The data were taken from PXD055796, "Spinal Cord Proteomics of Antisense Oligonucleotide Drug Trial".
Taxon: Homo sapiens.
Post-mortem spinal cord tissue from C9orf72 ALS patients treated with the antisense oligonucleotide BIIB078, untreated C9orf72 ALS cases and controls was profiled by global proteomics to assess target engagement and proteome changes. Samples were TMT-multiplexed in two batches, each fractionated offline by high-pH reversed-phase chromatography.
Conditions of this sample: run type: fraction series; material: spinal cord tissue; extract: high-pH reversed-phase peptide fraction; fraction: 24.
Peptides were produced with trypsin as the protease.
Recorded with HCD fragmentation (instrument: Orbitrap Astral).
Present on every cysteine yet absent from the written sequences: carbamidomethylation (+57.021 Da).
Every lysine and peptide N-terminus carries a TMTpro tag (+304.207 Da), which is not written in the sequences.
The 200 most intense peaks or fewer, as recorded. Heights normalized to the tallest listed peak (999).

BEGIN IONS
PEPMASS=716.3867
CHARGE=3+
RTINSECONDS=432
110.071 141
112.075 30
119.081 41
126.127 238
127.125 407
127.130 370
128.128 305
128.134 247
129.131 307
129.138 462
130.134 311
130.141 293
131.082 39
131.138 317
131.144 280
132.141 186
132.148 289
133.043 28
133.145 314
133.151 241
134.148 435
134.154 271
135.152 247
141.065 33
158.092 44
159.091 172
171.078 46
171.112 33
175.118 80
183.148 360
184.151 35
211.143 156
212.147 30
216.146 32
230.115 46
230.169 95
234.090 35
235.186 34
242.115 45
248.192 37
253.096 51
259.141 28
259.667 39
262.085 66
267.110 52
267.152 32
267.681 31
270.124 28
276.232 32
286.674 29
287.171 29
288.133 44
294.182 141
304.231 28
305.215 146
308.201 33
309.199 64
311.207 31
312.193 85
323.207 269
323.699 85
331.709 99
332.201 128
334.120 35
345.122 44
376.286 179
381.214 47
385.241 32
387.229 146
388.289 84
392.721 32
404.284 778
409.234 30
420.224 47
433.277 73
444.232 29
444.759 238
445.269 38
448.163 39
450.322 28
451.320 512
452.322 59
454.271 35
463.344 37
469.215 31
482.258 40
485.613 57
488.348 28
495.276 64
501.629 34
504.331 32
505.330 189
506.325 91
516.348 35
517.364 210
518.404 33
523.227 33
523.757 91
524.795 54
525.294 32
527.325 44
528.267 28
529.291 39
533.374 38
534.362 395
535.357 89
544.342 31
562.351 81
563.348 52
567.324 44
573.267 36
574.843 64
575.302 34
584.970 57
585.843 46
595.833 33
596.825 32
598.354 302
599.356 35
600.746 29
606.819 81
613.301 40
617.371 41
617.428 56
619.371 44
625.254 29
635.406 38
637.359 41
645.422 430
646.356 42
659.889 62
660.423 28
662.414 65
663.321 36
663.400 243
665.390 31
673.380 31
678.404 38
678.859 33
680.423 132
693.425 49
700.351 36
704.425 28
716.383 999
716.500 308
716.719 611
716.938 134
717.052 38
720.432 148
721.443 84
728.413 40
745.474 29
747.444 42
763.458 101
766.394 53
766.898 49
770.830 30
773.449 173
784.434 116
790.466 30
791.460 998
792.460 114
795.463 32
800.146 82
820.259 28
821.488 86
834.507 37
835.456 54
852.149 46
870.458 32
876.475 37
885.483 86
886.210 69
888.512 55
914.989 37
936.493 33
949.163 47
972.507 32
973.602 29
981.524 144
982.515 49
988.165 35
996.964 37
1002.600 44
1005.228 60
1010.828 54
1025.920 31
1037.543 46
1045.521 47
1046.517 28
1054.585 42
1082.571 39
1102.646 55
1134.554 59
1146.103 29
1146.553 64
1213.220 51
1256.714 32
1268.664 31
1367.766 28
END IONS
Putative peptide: VTGTQPITCTWM(+15.99)K [secure]
PTMs: oxidation on M12; Monoisotopic mass: 2146.1412 Da; Precursor mass error: -1.4 ppm; Explained intensity: 63%; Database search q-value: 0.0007; Protein: Myosin light chain kinase, smooth muscle (MYLK, Q15746); Location: 1261-1273; Taxon: Homo sapiens; Residues whose order the peaks leave open: none
Labelled peaks:
m/z 126.127: tag reporter
m/z 127.125: tag reporter
m/z 127.130: tag reporter
m/z 128.128: tag reporter
m/z 128.134: tag reporter
m/z 129.131: tag reporter
m/z 129.138: tag reporter
m/z 130.134: tag reporter
m/z 130.141: tag reporter
m/z 131.138: tag reporter
m/z 131.144: tag reporter
m/z 132.141: tag reporter
m/z 132.148: tag reporter
m/z 133.043: immonium C(cam)
m/z 133.145: tag reporter
m/z 133.151: tag reporter
m/z 134.148: tag reporter
m/z 134.154: tag reporter
m/z 135.152: tag reporter
m/z 159.091: immonium W
m/z 183.148: int(PI-CO)
m/z 184.151: int(PI-CO) iso1
m/z 211.143: int(PI)
m/z 212.147: int(PI) iso1
m/z 230.115: int(TQ)
m/z 234.090: int(TC-CO)
m/z 262.085: int(TC)
m/z 270.124: int(TW-H2O)
m/z 288.133: int(TW)
m/z 294.182: int(PIT-H2O)
m/z 305.215: cleaved tag
m/z 312.193: int(PIT)
m/z 334.120: int(WM(+15.99))
m/z 376.286: a1
m/z 392.721: y3^2
m/z 404.284: b1
m/z 448.163: int(CTW)
m/z 451.320: y1
m/z 452.322: y1 iso1
m/z 505.330: b2
m/z 534.362: a3
m/z 544.342: b3-H2O
m/z 562.351: b3
m/z 573.267: int(PITCT)
m/z 598.354: y2
m/z 599.356: y2 iso1
m/z 635.406: a4
m/z 663.400: b4
m/z 678.859: y8^2
m/z 716.383: prec^3
m/z 716.719: prec^3 iso1
m/z 717.052: prec^3 iso2
m/z 720.432: y3-CH4SO
m/z 773.449: b5-H2O
m/z 784.434: y3
m/z 791.460: b5
m/z 792.460: b5 iso1
m/z 821.488: y4-CH4SO
m/z 885.483: y4
m/z 888.512: b6
m/z 1045.521: y5
m/z 1046.517: y5 iso1
m/z 1102.646: b8
m/z 1146.553: y6